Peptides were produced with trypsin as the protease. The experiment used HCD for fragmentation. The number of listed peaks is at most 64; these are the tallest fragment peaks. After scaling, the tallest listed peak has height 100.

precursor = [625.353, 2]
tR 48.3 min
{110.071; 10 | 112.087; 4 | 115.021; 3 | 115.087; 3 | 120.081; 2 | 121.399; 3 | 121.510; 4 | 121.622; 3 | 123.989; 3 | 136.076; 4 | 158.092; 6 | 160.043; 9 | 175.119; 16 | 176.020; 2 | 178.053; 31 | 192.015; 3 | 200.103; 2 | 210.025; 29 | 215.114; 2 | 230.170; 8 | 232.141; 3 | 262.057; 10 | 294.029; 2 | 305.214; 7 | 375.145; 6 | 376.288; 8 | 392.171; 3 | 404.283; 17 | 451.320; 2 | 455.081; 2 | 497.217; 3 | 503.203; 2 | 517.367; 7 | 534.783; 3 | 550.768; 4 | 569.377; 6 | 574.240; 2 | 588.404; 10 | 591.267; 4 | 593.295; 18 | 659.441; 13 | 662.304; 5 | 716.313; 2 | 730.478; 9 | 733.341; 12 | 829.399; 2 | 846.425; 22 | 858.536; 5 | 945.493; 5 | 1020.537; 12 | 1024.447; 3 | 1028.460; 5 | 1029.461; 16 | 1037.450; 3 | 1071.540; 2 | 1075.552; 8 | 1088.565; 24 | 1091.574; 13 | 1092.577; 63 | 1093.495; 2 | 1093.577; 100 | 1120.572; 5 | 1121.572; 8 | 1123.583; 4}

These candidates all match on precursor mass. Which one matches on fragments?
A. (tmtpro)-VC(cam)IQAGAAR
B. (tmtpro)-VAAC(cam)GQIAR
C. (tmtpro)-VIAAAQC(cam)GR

Best fit: C
Matched b and y ions per candidate: 3 for A, 3 for B and 13 for C.

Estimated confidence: confident
Identified fragments: imm R-NH3 112.087, y1-NH3 158.092, y1 175.119, y2-NH3 215.114, y2 232.141, cleaved tag 305.214, y3-NH3 375.145, a1 376.288, y3 392.171, b1 404.283, y4-NH3 503.203, b2 517.367, y5-NH3 574.240, b3 588.404, y5 591.267, b4 659.441, y6 662.304, y7-NH3 716.313, b5 730.478, y7 733.341, y8-NH3 829.399, y8 846.425, b6 858.536